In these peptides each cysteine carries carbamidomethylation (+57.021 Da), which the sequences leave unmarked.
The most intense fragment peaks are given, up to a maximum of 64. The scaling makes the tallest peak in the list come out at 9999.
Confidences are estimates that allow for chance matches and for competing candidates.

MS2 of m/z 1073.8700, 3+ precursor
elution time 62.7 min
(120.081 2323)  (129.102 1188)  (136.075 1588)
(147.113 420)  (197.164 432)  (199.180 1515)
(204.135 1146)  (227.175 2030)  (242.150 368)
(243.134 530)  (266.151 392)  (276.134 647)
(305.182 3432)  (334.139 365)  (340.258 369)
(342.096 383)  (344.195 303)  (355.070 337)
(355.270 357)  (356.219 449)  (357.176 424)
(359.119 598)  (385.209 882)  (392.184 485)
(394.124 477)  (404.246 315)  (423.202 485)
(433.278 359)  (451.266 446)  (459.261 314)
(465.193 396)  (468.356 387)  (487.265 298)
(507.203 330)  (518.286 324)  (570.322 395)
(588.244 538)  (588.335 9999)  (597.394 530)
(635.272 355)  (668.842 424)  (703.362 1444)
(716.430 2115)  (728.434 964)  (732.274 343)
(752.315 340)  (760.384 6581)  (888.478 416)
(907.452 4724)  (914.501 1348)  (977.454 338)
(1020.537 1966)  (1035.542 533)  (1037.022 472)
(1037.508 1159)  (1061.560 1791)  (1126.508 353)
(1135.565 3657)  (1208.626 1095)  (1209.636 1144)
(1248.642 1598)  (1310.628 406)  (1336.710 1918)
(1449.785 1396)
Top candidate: KILLEMGEFFQIQDDYLDLFGDPSVTGK with an M+1 precursor
Match probability: 60%
Alternative assignments: KILLEMGEFFQIQ[Deamidated]DDYLDLFGDPSVTGK (prob. 30%)
Source protein: Farnesyl pyrophosphate synthase (FDPS, P14324); Residues: 296-323; Protein's organism: Homo sapiens; Measured neutral mass: 3218.588 Da (M+1 peak)
Matched peaks for the leading candidate:
y1: 147.113
y2: 204.135
y3: 305.182
y4: 404.246
y6: 588.335
y7: 703.362
y8: 760.384
y9: 907.452
y10: 1020.537
y11: 1135.565
y12: 1248.642
b3: 355.270
b4: 468.356
b5: 597.394
b6: 728.434
b8: 914.501
b9: 1061.560
b10: 1208.626
b11: 1336.710
b11^2: 668.842
b12: 1449.785
y1-H2O: 129.102
y6-H2O: 570.322
b16-NH3^2: 977.454
internal-IL-CO: 199.180
internal-IL: 227.175
internal-QI: 242.150
internal-LE: 243.134
internal-FQ: 276.134
internal-GEF: 334.139
internal-ILL: 340.258
internal-LLE: 356.219
internal-IQD: 357.176
internal-QDD: 359.119
internal-PSVT: 385.209
internal-DYL: 392.184
internal-DDY: 394.124
internal-FFQ: 423.202
imm. F: 120.081
imm. Y: 136.075
b10 iso1: 1209.636

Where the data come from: Species of origin: Homo sapiens. Peptides were produced with trypsin as the protease. These are HCD spectra.